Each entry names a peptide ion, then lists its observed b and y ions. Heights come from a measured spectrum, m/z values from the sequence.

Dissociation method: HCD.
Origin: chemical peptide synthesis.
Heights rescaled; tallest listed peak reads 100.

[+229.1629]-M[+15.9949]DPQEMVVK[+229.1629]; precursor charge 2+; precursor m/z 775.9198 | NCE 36
376.276|63 "y1"
377.206|9 "b1"
475.344|44 "y2"
492.233|31 "b2"
530.307|2 "y7++"
574.413|24 "y3"
705.453|25 "y4"
717.344|2 "b4"
834.496|15 "y5"
846.386|5 "b5"
962.554|5 "y6"
977.427|6 "b6"
1059.607|100 "y7"
1076.495|4 "b7"
1174.634|11 "y8"

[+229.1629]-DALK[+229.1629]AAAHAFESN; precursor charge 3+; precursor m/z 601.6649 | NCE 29
133.061|12 "y1"
220.093|22 "y2"
345.197|5 "b1"
349.135|5 "y3"
443.792|5 "b4++"
479.310|7 "b5++"
496.204|7 "y4"
514.829|24 "b6++"
550.347|100 "b7++"
567.241|5 "y5"
618.877|86 "b8++"
654.395|63 "b9++"
704.300|5 "y6"
727.930|22 "b10++"
729.899|3 "y12++"
792.451|20 "b11++"
835.967|3 "b12++"
1099.688|2 "b7"

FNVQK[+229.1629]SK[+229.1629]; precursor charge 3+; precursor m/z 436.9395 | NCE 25
262.119|50 "b2"
361.187|13 "b3"
376.276|12 "y1"
410.786|66 "y3++"
423.755|3 "b5++"
463.308|33 "y2"
474.816|99 "y4++"
489.246|1 "b4"
524.350|100 "y5++"
581.371|25 "y6++"

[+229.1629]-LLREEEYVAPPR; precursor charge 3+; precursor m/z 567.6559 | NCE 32
175.119|24 "y1"
185.116|3 "y3++"
272.172|4 "y2"
306.723|13 "b3++"
343.254|5 "b1"
369.224|27 "y3"
371.245|8 "b4++"
435.766|20 "b5++"
440.262|41 "y4"
456.338|7 "b2"
500.287|38 "b6++"
539.330|28 "y5"
581.819|35 "b7++"
631.353|51 "b8++"
666.872|100 "b9++"
679.857|6 "y11++"
702.393|28 "y6"
715.398|8 "b10++"
763.924|7 "b11++"
831.436|18 "y7"
960.479|6 "y8"
999.567|3 "b6"
1089.521|8 "y9"
1162.631|4 "b7"
1332.736|7 "b9"

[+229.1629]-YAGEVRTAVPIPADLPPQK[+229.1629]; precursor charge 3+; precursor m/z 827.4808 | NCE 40
301.197|20 "y3++"
349.724|20 "y4++"
376.276|64 "y1"
393.234|14 "b1"
453.256|5 "b6++"
464.271|5 "b2"
503.780|4 "b7++"
504.334|17 "y2"
521.292|3 "b3"
539.298|10 "b8++"
588.832|16 "b9++"
601.387|61 "y3"
637.359|28 "b10++"
650.335|21 "b4"
693.901|19 "b11++"
698.440|100 "y4"
749.403|8 "b5"
777.946|7 "b13++"
835.459|59 "b14++"
892.001|5 "b15++"
905.504|3 "b6"
926.551|7 "y6"
1077.589|7 "b8"
1094.641|13 "y8"
1176.657|9 "b9"
1386.794|7 "b11"
1669.911|16 "b14"

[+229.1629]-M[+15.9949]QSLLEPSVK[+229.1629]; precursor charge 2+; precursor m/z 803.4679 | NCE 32
376.276|35 "y1"
377.206|8 "b1"
475.344|8 "y2"
505.264|3 "b2"
562.376|5 "y3"
592.296|6 "b3"
659.429|100 "y4"
705.380|7 "b4"
788.472|24 "y5"
818.464|9 "b5"
901.556|20 "y6"
947.507|19 "b6"
1014.640|7 "y7"
1044.560|2 "b7"
1101.672|10 "y8"
1229.730|9 "y9"

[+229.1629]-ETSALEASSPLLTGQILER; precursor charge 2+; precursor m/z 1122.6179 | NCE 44
175.119|74 "y1"
304.162|8 "y2"
359.213|80 "b1"
417.246|15 "y3"
460.260|42 "b2"
530.330|8 "y4"
547.292|80 "b3"
618.330|100 "b4"
658.388|9 "y5"
715.410|18 "y6"
731.414|55 "b5"
816.457|19 "y7"
860.456|60 "b6"
929.541|10 "y8"
931.493|30 "b7"
1018.525|16 "b8"
1105.557|13 "b9"
1139.678|23 "y10"
1226.710|14 "y11"
1313.742|14 "y12"
1384.779|25 "y13"
1513.822|11 "y14"
1626.906|6 "y15"

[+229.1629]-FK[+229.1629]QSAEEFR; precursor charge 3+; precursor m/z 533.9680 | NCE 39
175.119|41 "y1"
322.187|100 "y2"
367.752|10 "b2++"
377.239|8 "b1"
431.781|12 "b3++"
451.230|15 "y3"
475.297|20 "b4++"
510.816|27 "b5++"
575.337|70 "b6++"
580.273|4 "y4"
612.333|16 "y8++"
639.858|78 "b7++"
651.310|6 "y5"
713.393|16 "b8++"
738.342|9 "y6"
866.400|6 "y7"

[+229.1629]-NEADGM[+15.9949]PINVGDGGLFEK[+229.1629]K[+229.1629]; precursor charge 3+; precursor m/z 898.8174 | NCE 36
344.213|16 "b1"
367.270|16 "y2++"
376.276|23 "y1"
431.792|5 "y3++"
473.256|25 "b2"
505.326|13 "y4++"
544.293|16 "b3"
561.868|7 "y5++"
590.379|9 "y6++"
618.889|100 "y7++"
659.320|73 "b4"
676.403|8 "y8++"
704.914|21 "y9++"
716.341|44 "b5"
733.534|17 "y2"
754.448|12 "y10++"
811.469|20 "y11++"
862.576|13 "y3"
863.377|64 "b6"
868.011|2 "y12++"
916.538|37 "y13++"
1009.645|18 "y4"
1018.566|3 "y15++"
1073.513|6 "b8"
1111.598|1 "y17++"
1160.088|2 "b18++"
1179.750|7 "y6"
1187.556|5 "b9"
1236.772|29 "y7"
1286.625|2 "b10"
1351.799|11 "y8"
1408.820|43 "y9"
1458.673|4 "b12"
1507.888|10 "y10"
1621.931|12 "y11"
1832.068|3 "y13"